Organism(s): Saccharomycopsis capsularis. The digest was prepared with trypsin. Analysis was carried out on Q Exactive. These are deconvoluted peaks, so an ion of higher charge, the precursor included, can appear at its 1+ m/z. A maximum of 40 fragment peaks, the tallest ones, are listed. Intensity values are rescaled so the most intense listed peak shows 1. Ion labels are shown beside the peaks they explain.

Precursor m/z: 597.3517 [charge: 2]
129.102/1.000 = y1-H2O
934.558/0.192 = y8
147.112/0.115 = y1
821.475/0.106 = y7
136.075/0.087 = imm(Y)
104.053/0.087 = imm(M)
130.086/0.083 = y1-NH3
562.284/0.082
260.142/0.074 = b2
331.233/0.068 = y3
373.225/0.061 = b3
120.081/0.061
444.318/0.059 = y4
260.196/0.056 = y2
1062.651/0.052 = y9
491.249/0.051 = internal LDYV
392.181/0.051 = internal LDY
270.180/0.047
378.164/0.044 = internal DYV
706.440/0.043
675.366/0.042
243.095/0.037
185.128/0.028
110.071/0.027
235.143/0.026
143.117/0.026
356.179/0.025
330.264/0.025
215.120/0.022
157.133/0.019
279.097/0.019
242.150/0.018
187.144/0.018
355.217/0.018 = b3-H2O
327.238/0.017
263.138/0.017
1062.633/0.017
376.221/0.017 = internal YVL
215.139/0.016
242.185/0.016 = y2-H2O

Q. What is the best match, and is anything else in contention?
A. MKLDYVLALK [99%]

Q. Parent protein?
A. RP21 (DASC09_045360, A0AAV5QR40, Saccharomycopsis crataegensis), residues 91 to 100.

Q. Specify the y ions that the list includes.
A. y1, y2, y3, y4, y7, y8 and y9.